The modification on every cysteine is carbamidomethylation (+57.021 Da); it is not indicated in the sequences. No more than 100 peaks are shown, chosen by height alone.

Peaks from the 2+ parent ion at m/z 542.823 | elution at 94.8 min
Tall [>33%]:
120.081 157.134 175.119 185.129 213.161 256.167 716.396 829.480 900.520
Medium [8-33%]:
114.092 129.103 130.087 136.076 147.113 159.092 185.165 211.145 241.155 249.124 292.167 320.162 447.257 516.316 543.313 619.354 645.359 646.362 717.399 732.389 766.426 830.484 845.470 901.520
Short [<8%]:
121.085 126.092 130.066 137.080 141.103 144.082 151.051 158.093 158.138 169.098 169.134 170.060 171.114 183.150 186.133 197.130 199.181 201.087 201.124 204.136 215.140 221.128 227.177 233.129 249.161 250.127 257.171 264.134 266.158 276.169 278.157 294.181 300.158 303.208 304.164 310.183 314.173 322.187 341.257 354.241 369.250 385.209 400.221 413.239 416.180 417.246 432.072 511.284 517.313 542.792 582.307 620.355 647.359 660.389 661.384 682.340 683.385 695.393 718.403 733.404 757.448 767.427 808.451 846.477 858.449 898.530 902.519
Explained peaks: 175.119 = y(1) +R, 304.164 = y(2) +E, 417.246 = y(3) +L, 516.316 = y(4) +V, 645.359 = y(5) +E, 716.396 = y(6) +A, 829.480 = y(7) +I, 900.520 = y(8) +A, 185.129 = b(2) +AL, 256.167 = b(3) +A, 369.250 = b(4) +I, 158.093 = y(1)-NH3, 400.221 = y(3)-NH3, 157.134 = a(2), 341.257 = a(4), 185.165 = VL-CO internal, 201.087 = AE internal, 213.161 = VL internal, 300.158 = AEV internal, 314.173 = IAE internal, 385.209 = AIAE internal, 413.239 = IAEV internal, 158.138 = a(2) isotope, 186.133 = b(2) isotope, 257.171 = b(3) isotope, 646.362 = y(5) isotope, 717.399 = y(6) isotope, 718.403 = y(6) 2nd isotope, 830.484 = y(7) isotope, 901.520 = y(8) isotope, 902.519 = y(8) 2nd isotope
Best candidate: ALAIAEVLER
Probability correct: 99%
Could also be: nothing close
Formula: C48H85N13O15 | Theoretical neutral mass: 1083.6288 Da | Explained intensity: 55% | Bonds covered: 8 of 9 | From protein: Carboxylesterase type B domain-containing protein (A0A8R2ARX8) | Protein positions: 254-263 | Organism: Bombyx mori | Measured neutral mass: 1083.631 Da | Order not shown by the fragments: A1-L2

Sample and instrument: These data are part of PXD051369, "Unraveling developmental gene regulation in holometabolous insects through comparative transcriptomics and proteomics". Biological source: Bombyx mori. Sample details: material: whole animal; time: pupa, day 3 post-pupation; stage: pupa. Digested with trypsin. Acquisition details: instrument Orbitrap Exploris 480, fragmentation HCD.